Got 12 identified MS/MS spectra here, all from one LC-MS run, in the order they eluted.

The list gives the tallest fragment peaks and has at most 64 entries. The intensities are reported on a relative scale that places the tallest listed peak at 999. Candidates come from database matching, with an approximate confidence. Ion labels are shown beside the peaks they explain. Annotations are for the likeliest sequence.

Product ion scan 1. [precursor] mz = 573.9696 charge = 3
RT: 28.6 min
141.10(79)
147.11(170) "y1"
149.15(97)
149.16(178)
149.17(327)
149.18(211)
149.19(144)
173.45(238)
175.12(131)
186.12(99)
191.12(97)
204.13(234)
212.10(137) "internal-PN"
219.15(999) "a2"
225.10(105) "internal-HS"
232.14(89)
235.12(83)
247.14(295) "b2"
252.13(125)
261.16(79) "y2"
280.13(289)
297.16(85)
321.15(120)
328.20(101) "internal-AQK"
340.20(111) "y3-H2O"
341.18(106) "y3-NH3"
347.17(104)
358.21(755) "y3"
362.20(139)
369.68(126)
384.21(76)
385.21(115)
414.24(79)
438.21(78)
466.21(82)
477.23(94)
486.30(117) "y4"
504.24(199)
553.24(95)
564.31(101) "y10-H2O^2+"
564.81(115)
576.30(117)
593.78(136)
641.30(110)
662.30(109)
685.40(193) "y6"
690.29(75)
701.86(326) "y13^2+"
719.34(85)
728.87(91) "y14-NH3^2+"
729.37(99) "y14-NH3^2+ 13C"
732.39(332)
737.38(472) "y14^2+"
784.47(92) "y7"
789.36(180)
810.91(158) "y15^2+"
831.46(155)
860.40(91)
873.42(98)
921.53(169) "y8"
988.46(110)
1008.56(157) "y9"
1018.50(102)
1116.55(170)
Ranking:
* VFAGAEHSHVAQKPNK (0.99)
Monoisotopic mass: 1718.8853 Da
Share of listed intensity explained: 45%
Organism: Fusobacterium nucleatum

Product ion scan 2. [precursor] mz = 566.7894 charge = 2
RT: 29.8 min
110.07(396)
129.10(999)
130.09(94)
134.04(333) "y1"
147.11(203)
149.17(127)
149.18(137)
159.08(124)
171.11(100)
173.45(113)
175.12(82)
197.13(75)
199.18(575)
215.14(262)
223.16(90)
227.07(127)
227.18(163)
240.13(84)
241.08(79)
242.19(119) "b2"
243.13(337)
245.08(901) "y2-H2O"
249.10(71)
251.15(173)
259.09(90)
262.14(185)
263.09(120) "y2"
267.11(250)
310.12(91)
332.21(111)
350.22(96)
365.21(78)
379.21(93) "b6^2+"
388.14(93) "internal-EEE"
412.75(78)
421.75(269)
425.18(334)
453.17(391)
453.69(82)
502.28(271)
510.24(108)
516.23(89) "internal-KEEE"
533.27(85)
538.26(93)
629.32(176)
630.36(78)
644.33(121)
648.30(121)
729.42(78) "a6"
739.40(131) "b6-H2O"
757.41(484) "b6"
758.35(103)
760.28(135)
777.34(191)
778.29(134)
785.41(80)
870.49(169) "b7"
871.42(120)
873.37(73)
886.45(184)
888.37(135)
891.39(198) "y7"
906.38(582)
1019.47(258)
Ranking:
* IKKEEELED (0.99)
Monoisotopic mass: 1131.5659 Da
Share of listed intensity explained: 23%
Organism: Fusobacterium nucleatum

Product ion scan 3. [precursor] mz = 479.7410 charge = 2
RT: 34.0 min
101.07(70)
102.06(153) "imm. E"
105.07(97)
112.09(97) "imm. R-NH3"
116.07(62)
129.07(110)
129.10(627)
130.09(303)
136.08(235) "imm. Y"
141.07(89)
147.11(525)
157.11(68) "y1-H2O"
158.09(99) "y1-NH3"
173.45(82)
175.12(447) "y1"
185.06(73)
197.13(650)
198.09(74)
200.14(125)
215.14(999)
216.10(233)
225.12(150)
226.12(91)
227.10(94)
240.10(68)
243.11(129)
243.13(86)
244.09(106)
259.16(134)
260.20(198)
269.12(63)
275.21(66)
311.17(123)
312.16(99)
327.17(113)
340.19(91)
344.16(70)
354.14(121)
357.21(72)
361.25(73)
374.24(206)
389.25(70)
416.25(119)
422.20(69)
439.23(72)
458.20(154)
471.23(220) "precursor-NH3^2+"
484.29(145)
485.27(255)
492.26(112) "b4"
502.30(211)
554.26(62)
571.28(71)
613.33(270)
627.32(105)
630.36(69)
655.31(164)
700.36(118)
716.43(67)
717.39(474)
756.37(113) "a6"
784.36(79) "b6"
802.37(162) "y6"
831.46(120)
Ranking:
* RFSTYER (0.90)
Monoisotopic mass: 957.4668 Da
Share of listed intensity explained: 17%
Organism: Fusobacterium nucleatum

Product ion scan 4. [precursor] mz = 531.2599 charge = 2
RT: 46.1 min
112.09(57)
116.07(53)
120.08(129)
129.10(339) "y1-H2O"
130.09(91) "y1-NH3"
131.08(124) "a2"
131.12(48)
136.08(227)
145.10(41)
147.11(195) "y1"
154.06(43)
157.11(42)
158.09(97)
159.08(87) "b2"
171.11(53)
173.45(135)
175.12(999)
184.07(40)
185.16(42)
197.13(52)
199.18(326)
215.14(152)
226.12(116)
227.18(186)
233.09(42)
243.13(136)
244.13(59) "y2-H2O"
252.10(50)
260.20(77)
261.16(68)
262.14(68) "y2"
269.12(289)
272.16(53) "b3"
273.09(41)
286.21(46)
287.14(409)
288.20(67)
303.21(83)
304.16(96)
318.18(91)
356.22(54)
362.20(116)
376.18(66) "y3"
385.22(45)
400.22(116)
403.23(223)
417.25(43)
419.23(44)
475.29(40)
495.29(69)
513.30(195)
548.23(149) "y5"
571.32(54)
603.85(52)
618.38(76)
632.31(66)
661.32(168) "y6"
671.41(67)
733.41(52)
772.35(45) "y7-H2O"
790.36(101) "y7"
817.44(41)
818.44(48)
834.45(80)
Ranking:
* SAIELGDNDK (0.99)
Monoisotopic mass: 1060.5037 Da
Share of listed intensity explained: 21%
Organism: Fusobacterium nucleatum

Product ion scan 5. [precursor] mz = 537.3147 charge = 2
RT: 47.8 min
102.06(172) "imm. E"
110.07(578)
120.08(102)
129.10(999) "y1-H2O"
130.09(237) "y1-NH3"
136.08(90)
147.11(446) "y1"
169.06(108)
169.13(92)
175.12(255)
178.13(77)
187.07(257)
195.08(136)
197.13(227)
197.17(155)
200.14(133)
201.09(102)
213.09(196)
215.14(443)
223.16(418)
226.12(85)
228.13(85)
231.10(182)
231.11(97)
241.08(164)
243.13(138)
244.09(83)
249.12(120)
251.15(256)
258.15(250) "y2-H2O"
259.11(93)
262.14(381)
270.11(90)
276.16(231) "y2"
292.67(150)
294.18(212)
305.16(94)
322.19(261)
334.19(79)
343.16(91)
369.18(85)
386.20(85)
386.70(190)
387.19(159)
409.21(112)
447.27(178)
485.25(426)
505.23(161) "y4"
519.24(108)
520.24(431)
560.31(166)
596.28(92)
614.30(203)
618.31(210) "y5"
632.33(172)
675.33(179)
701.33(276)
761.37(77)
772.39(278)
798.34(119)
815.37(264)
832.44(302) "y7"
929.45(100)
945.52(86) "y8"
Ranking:
* KITILNDEK (0.90)
Monoisotopic mass: 1072.6128 Da
Share of listed intensity explained: 24%
Organism: Fusobacterium nucleatum
Another precursor seems to contribute: EENSEYFR/2 at m/z 537.23, with y1 = 175.12 | y2 = 322.19 | y3 = 485.25 | y4 = 614.30 | y5 = 701.33 | y6 = 815.37

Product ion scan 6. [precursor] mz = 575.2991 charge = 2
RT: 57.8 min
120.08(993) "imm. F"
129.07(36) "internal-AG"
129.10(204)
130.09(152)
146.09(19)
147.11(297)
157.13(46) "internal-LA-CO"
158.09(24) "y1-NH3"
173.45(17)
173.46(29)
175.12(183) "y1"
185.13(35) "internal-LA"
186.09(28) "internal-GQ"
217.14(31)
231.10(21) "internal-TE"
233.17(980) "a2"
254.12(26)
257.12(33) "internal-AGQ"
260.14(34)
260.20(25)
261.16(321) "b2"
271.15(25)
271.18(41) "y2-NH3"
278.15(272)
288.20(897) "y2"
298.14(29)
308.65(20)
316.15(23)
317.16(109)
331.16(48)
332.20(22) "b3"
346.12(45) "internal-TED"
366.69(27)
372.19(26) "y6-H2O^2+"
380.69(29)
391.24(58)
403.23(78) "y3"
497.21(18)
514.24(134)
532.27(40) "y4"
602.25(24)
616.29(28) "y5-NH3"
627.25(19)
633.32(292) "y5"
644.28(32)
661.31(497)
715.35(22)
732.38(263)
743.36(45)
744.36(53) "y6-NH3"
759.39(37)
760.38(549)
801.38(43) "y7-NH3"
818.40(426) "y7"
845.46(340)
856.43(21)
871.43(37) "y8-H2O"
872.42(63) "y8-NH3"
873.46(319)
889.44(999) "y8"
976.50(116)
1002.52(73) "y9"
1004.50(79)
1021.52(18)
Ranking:
* FLAGQTEDIR (0.99)
Monoisotopic mass: 1148.5826 Da
Share of listed intensity explained: 59%
Organism: Fusobacterium nucleatum
Another precursor seems to contribute: NRENFVIMK/2 at m/z 575.80, with y1 = 147.11 | b2 = 271.15 | y2 = 278.15 | y3 = 391.24 | b4 = 514.24 | b5 = 661.31 | b6 = 760.38 | b7 = 873.46 | b8 = 1004.50

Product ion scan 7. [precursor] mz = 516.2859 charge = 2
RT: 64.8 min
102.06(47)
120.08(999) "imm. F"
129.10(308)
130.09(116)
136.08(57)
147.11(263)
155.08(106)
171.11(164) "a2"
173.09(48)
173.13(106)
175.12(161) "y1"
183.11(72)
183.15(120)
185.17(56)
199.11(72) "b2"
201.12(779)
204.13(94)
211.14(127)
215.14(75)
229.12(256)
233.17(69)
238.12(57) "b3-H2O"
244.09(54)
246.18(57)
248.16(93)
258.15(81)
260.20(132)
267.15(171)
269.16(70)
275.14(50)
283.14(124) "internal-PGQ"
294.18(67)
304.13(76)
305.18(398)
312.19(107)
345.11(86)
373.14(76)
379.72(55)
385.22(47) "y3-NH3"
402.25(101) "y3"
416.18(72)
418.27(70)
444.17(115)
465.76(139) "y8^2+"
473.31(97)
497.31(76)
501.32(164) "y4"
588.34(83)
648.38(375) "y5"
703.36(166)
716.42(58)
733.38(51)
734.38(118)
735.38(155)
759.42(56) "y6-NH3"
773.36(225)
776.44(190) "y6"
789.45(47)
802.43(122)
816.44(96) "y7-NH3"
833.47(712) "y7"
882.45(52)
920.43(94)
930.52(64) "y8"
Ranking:
* TPGQFVNIR (0.99)
Monoisotopic mass: 1030.5560 Da
Share of listed intensity explained: 37%
Organism: Fusobacterium nucleatum

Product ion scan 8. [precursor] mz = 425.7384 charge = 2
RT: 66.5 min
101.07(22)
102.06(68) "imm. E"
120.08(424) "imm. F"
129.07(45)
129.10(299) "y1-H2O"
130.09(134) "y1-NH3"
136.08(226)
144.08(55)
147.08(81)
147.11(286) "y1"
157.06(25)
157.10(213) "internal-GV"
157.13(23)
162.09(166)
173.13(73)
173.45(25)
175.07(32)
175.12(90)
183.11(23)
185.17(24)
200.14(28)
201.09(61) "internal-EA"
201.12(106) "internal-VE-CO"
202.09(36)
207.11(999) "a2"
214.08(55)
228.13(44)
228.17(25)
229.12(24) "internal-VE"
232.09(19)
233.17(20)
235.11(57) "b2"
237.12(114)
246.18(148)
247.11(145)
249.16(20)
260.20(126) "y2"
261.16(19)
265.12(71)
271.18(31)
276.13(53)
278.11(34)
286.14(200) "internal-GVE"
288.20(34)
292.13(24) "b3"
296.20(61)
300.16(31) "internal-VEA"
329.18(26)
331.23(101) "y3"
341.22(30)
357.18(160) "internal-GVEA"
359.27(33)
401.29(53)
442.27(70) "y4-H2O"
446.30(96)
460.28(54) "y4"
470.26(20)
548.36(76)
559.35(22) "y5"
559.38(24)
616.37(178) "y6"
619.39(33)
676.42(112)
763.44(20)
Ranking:
* SFGVEALK (0.99)
Monoisotopic mass: 849.4596 Da
Share of listed intensity explained: 60%
Organism: Fusobacterium nucleatum
Another precursor seems to contribute: SSGAFLIR/2 at m/z 425.74, with b2 = 175.07 | y1 = 175.12 | b3 = 232.09 | y2 = 288.20 | y3 = 401.29 | y4 = 548.36 | y5 = 619.39 | y6 = 676.42 | y7 = 763.44

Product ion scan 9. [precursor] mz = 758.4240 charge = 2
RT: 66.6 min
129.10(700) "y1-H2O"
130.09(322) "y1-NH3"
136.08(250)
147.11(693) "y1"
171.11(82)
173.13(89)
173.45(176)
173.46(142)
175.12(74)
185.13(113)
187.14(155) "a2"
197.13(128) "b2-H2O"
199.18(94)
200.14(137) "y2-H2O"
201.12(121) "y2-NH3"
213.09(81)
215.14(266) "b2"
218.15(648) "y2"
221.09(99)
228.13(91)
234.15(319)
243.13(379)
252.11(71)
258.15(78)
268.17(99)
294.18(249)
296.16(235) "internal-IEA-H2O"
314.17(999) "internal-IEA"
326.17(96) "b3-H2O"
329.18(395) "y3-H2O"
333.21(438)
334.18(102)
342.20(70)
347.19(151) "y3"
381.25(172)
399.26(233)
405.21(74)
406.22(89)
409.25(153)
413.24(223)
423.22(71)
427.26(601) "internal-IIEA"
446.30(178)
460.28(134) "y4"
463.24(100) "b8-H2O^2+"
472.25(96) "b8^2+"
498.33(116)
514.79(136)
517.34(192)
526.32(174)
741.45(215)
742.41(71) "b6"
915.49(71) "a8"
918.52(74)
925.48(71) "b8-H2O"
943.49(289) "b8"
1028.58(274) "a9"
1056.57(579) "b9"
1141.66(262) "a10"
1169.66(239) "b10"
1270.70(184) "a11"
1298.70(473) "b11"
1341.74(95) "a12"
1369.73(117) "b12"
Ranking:
* LTEELRNSIIEAK (0.99)
Monoisotopic mass: 1514.8304 Da
Share of listed intensity explained: 63%
Organism: Fusobacterium nucleatum

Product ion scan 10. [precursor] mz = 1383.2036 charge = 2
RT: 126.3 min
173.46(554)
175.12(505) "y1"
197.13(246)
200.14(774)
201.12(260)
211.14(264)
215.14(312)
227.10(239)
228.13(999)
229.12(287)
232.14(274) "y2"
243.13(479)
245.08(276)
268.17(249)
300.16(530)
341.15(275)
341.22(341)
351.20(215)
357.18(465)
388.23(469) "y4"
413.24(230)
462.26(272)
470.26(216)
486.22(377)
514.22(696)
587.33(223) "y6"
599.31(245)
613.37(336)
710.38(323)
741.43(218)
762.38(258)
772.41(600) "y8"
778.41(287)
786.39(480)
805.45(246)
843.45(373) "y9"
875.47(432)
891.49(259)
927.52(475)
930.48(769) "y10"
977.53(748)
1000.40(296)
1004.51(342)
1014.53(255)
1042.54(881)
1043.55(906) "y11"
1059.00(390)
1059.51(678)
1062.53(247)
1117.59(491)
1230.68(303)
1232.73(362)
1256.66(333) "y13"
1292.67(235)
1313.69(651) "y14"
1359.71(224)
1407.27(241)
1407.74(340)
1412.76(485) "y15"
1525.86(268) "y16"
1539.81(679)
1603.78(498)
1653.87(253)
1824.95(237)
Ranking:
* ETGVDPANIDEVIVGNVLSAGQAQGVGR (0.90)
Monoisotopic mass: 2764.3992 Da
Share of listed intensity explained: 23%
Organism: Fusobacterium nucleatum

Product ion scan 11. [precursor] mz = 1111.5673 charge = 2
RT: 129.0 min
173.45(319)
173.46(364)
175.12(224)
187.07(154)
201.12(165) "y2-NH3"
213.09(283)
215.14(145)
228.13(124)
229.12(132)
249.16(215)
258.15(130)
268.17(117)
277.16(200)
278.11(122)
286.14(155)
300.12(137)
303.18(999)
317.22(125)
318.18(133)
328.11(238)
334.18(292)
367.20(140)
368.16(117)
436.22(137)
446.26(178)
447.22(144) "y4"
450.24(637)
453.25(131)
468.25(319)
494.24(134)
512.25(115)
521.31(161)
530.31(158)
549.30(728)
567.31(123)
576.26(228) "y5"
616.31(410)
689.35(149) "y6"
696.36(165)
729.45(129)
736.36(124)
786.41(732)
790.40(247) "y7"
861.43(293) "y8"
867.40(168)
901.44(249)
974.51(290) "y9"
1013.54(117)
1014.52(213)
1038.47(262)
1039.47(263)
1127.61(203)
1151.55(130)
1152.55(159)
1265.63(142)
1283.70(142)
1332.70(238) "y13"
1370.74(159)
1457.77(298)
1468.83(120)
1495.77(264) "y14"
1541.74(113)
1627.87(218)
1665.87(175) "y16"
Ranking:
* AGNNSIGIYGSTILATIENDAK (0.90)
Monoisotopic mass: 2221.1226 Da
Share of listed intensity explained: 15%
Organism: Fusobacterium nucleatum

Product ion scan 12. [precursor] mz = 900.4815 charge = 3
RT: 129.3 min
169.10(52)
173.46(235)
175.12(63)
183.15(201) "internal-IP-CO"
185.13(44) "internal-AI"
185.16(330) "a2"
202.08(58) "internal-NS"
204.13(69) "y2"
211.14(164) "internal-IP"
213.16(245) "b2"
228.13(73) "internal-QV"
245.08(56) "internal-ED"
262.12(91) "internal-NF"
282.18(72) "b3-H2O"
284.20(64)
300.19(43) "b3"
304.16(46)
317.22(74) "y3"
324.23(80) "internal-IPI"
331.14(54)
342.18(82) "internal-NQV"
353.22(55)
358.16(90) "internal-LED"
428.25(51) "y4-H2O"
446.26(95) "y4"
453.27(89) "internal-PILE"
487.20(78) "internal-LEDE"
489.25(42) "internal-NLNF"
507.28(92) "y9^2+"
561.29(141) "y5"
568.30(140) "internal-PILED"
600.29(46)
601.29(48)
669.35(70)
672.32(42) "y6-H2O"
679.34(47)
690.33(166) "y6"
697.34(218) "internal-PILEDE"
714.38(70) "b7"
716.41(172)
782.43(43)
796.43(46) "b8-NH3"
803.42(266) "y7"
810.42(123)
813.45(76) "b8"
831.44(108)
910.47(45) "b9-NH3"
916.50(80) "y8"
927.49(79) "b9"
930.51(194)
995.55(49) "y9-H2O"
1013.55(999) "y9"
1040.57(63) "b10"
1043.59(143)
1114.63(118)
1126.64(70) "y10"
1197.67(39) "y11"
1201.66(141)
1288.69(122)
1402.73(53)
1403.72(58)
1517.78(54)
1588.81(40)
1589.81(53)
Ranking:
* VLSTANQVNLNFNSAIPILEDELGK (0.85)
* VLSTANQVNLNFNSAIPLLEDELGK (0.10)
These differ only by I and L, which have the same mass.
Monoisotopic mass: 2698.4178 Da
Share of listed intensity explained: 69%
Organism: Fusobacterium nucleatum

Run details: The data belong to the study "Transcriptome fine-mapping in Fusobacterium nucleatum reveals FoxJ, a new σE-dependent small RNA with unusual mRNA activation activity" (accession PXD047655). The material is from Fusobacterium nucleatum subsp. nucleatum ATCC 23726. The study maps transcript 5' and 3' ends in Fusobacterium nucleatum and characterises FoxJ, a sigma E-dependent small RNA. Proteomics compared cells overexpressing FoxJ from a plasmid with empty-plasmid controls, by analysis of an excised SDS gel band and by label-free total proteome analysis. Enzyme: trypsin. Setup: Orbitrap Fusion, HCD.